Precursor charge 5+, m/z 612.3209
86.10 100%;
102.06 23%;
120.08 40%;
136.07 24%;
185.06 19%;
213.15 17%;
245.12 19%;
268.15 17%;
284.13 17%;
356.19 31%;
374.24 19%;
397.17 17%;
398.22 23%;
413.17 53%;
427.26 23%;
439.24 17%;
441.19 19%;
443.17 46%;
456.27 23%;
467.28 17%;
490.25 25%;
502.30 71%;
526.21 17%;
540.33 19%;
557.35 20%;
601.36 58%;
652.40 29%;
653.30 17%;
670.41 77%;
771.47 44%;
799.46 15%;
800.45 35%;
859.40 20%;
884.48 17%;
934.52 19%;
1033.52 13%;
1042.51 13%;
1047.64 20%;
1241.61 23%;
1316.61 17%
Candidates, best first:
#1 KLDVTIEPSEEPLFPADELYGIVGANLK - 90%
PTMs: none | Formula: C140H221N31O45 | Mass error: -9.0 ppm | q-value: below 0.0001 | Precursor neutral mass: 3056.568 Da | Stretches of unproven order: K1-V4, T5-I6, P8-E11, P12-E18, L19-Y20, G21-I22, G24-A25, N26-K28
Annotation: 374.24 is y(3); 502.30 is y(5); 601.36 is y(6); 771.47 is y(8); 1047.64 is y(10); 456.27 is b(4); 670.41 is b(6); 799.46 is b(7); 1241.61 is b(11); 652.40 is b(6)-H2O; 356.19 is internal-GANL; 413.17 is internal-PADE; 86.10 is immonium L/I; 102.06 is immonium E; 120.08 is immonium F; 136.07 is immonium Y

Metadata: Origin (species): Homo sapiens. Sample conditions: material: induced pluripotent stem cells; strain: 32R1-P32. Protein digestion was performed with trypsin. Measurements were performed with TripleTOF 5600 as the instrument.